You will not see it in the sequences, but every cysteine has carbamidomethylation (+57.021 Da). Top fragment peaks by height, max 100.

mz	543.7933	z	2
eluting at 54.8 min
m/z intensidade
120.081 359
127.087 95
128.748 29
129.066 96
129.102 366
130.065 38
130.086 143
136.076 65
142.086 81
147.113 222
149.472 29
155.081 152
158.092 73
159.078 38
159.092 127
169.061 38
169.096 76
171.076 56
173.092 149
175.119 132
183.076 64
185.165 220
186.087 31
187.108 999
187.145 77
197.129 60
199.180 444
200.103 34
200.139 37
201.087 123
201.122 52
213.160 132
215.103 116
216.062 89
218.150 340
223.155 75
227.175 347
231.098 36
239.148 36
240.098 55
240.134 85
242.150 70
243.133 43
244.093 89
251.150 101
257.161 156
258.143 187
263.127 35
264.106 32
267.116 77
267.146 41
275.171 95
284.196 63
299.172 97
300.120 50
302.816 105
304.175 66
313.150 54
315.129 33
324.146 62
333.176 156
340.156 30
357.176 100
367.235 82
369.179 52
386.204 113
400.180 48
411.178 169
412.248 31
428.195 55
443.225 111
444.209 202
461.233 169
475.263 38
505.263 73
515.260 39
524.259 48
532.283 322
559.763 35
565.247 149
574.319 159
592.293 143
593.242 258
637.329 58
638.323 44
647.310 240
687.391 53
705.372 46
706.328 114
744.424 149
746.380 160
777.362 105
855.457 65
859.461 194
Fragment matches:
147.11 → y1
218.15 → y2
333.18 → y3
461.23 → y4
574.32 → y5
744.42 → y7
215.10 → b2
400.18 → b4
129.10 → y1-H2O
130.09 → y1-NH3
200.14 → y2-H2O
201.12 → y2-NH3
443.23 → y4-H2O
444.21 → y4-NH3
855.46 → y8-NH3
187.11 → a2
284.20 → int GLI
299.17 → int QGL
315.13 → int QDA
357.18 → int IQD
Proposed peptide: DVQGLIQDAK [near certain]
Mods: none
Mass error: +0.3 ppm
Intensity explained: 33%
Cleavages seen: 8 of 9
Observed mass: 1085.572 Da
Residues the ladder does not order: D1-V2
Apparently also in the isolation window: ILLVDGGGSVR (2+, m/z 543.32): y1 175.12, b2 227.18, y5 475.26, y6 532.28, y7 647.31, y8 746.38, y9 859.46

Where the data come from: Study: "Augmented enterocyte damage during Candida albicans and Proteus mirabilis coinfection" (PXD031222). Species listed for the study: Candida albicans and Proteus mirabilis HI4320. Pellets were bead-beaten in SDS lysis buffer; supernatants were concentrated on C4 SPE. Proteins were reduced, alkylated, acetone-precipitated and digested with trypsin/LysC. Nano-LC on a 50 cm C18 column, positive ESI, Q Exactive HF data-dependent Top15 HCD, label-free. The sample: strain: HI4320; medium: KBM cell culture medium; treatment: none (unconditioned medium); time: 5 h. Protein digestion was performed with trypsin. Instrument of acquisition: Q Exactive HF.